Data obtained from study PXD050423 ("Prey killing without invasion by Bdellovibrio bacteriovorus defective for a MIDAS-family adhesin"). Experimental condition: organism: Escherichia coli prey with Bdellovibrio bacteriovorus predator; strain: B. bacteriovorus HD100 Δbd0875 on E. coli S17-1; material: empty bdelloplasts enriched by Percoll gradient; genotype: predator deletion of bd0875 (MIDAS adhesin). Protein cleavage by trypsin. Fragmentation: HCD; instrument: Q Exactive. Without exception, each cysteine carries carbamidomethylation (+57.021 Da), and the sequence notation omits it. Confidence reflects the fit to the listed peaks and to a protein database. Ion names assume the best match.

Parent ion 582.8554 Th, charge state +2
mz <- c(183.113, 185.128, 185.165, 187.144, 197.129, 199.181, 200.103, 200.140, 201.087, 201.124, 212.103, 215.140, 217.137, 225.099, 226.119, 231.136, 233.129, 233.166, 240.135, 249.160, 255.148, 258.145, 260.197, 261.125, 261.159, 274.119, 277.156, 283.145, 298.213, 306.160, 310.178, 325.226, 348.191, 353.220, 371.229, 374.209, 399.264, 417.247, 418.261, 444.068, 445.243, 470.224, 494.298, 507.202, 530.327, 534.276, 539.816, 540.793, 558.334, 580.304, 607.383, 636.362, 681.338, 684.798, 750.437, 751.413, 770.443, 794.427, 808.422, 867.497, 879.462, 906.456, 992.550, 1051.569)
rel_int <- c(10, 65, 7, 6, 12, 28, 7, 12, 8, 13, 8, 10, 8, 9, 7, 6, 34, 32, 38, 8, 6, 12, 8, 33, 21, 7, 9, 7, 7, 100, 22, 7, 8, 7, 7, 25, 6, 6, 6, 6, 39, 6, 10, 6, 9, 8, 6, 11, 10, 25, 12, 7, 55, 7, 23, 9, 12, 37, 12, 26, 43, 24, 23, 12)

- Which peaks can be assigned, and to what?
  185.128 -> b2, 298.213 -> b3, 310.178 -> y2, 494.298 -> y4, 558.334 -> b5, 607.383 -> y5, 770.443 -> y6, 867.497 -> y7

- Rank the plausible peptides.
  - ALLPYLALYK, 99%

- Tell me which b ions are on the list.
  b2, b3 and b5.